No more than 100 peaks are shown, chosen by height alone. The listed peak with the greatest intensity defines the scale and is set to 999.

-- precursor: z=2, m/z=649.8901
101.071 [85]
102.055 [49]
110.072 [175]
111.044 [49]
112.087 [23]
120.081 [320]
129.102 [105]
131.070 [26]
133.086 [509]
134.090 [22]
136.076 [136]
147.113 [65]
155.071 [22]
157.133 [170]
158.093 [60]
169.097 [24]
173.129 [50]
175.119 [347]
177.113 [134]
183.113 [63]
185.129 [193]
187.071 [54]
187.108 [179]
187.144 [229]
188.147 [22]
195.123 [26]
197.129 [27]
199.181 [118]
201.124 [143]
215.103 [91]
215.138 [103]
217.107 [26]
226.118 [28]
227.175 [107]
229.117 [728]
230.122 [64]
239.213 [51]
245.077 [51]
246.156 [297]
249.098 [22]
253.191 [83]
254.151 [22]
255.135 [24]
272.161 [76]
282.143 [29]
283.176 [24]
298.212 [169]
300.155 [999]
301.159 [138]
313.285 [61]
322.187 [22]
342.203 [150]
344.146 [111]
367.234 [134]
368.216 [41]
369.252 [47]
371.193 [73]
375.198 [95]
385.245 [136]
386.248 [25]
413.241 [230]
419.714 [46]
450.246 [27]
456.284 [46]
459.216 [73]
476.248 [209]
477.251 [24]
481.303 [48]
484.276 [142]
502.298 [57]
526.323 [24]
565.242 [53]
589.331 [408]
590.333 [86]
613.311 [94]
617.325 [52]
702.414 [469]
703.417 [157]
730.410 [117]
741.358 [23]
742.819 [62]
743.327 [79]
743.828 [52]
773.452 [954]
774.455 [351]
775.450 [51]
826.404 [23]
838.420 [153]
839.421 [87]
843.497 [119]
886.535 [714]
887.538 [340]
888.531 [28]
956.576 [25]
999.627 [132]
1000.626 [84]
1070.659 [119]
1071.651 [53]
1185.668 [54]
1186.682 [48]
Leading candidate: LDALLALITEAR
Assignment confidence: almost certain, 99%
Lower-ranked matches: none found
Modified residues: none; Chemical formula: C58H103N15O18; Precursor mass error: +3.9 ppm; Cleavages seen: 10 of 11; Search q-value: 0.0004; Organism: Drosophila melanogaster
Peaks accounted for:
102.06 imm(E)
112.09 imm(R-NH3)
157.13 internal AL-CO
158.09 y1-NH3
175.12 y1
185.13 internal AL
187.07 internal DA
187.14 internal IT-CO
188.15 internal IT-CO 13C
197.13 internal IT-H2O
199.18 internal LL-CO
201.12 a2
215.14 internal IT
227.18 internal LL
229.12 b2
230.12 b2 13C
246.16 y2
272.16 a3
282.14 b3-H2O
298.21 internal ALL
300.16 b3
301.16 b3 13C
369.25 internal ALLA
375.20 y3
385.25 a4
386.25 a4 13C
413.24 b4
459.22 y4-NH3
476.25 y4
477.25 y4 13C
526.32 b5
589.33 y5
590.33 y5 13C
702.41 y6
703.42 y6 13C
773.45 y7
774.46 y7 13C
886.54 y8
887.54 y8 13C
999.63 y9
1000.63 y9 13C
1070.66 y10

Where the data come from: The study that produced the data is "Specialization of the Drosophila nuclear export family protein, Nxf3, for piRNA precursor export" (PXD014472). The sample was taken from Drosophila melanogaster. The study asks how piRNA precursors from dual-strand clusters in Drosophila ovaries are exported from the nucleus, and identifies Bootlegger and Nxf3 as required factors. Nxf3 was immunoprecipitated from wild-type ovaries and its co-purifying proteins were identified by mass spectrometry. Sample details: strain: w1118; material: ovary; genotype: wild type (control); time: 3-5 days old; treatment: Nxf3 immunoprecipitation; extract: anti-Nxf3 immunoprecipitate, on-bead trypsin digest. Protease: trypsin. Spectra were recorded on Q Exactive HF using HCD fragmentation.